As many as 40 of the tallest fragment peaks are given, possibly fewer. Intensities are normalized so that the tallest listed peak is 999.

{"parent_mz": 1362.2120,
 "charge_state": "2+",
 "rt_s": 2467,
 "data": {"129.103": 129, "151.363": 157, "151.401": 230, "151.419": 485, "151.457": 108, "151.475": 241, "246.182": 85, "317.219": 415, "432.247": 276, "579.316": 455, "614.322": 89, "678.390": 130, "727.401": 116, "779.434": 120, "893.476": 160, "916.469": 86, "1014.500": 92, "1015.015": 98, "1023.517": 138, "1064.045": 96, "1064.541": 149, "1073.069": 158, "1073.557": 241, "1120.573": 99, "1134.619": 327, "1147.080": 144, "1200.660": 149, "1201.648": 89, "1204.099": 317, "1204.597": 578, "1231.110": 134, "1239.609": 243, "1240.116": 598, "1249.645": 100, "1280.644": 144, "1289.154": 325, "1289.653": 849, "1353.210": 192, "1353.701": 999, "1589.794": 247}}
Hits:
  NKLEELGYRLEEDQLNTVFDAVK	fairly high, 95%
Molecular formula: C120H191N31O41; Calculated monoisotopic mass: 2722.3814 Da; Share of listed intensity explained: 77%; Backbone bonds with an ion: 12 of 22; Species: Nitratidesulfovibrio vulgaris; Precursor neutral mass: 2722.409 Da
Annotated peaks:
* 129.103 = y(1)-H2O
* 246.182 = y(2)
* 317.219 = y(3)
* 432.247 = y(4)
* 579.316 = y(5)
* 614.322 = b(5)
* 678.390 = y(6)
* 727.401 = b(6)
* 779.434 = y(7)
* 893.476 = y(8)
* 1014.500 = b(17)-H2O++
* 1023.517 = b(17)++
* 1064.045 = b(18)-H2O++
* 1064.541 = b(18)-NH3++
* 1134.619 = y(10)
* 1204.099 = b(20)++
* 1204.597 = b(20)++ isotope
* 1231.110 = b(21)-NH3++
* 1239.609 = b(21)++
* 1240.116 = b(21)++ isotope
* 1249.645 = y(11)
* 1280.644 = b(22)-NH3++
* 1289.154 = b(22)++
* 1289.653 = b(22)++ isotope
* 1353.210 = p-H2O++
* 1353.701 = p-NH3++
* 1589.794 = b(13)

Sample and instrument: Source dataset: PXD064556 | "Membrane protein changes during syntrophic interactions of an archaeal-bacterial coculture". Species in the dataset: Nitratidesulfovibrio vulgaris str. Hildenborough and Methanococcus maripaludis S2. Sample details: material: whole cells; medium: CCMA medium, anaerobic, 37 °C; time: stationary phase. Cleaved with trypsin. Data were collected with HCD fragmentation on Orbitrap Exploris 480.